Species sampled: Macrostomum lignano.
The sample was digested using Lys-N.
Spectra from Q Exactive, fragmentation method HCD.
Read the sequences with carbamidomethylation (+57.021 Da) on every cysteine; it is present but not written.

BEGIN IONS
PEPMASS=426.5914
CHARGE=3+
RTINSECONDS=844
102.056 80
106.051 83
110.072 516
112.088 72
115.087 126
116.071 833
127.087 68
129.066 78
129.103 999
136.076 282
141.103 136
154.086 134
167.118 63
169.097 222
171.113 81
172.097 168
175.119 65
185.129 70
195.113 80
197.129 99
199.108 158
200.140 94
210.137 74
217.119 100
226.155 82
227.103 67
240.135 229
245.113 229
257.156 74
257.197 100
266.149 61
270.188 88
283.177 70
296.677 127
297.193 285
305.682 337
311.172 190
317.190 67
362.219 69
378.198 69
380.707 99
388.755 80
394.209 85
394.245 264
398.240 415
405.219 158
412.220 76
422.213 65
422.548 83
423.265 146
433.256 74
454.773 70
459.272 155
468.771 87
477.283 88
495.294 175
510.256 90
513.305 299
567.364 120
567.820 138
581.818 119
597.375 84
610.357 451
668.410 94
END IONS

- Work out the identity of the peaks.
  y1: 116.071
b2²⁺: 129.103
int(PA-CO): 141.103
int(PP-CO): 167.118
int(PA): 169.097
int(PP): 195.113
y2-H2O: 199.108
int(AK): 200.140
y2: 217.119
int(KP): 226.155
int(PAA): 240.135
y5²⁺: 257.156
b2: 257.197
int(PPA): 266.149
y6-H2O²⁺: 296.677
int(KPA): 297.193
y6²⁺: 305.682
int(PAAA): 311.172
int(PPAK): 394.245
y4-H2O: 398.240
int(PAAAT): 412.220
y5-H2O: 495.294
y5: 513.305
b6: 567.364
y6: 610.357
b7: 668.410

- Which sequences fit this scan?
  KKPAAATPPAKTP
Chance of being right: 99%
Not ruled out: none

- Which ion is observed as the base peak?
  The peak at m/z 129.103 belongs to b2²⁺, i.e. the first 2 residues (KK), charge 2+.

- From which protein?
  RRM domain-containing protein (BOX15_Mlig016750g3, A0A267E087), residues 146 to 158; it is shared, with other genes numbering 1.

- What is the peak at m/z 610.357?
  Ion: y6. m/z: 610.357. Corresponds to the last 6 residues (PPAKTP), charge 1+.

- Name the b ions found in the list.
  b2, b6 and b7.